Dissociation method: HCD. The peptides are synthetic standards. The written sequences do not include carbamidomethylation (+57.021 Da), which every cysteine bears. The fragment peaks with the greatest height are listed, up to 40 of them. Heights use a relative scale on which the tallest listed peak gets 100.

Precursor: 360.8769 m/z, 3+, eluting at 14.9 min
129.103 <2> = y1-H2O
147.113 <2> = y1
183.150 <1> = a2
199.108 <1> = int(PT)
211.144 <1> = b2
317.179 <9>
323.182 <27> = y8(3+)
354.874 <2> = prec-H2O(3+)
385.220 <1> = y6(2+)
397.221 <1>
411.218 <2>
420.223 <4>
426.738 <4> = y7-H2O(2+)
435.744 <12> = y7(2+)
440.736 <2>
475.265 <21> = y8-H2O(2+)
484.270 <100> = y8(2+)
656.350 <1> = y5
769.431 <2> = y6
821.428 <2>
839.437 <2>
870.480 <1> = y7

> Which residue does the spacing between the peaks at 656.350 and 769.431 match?
The distance between the peaks is 113.081, which fits the residue mass of leucine or isoleucine (L/I), 113.084.

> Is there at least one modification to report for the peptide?
No, there is none to report.

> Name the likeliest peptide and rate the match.
1) IPTIERSHK: 99%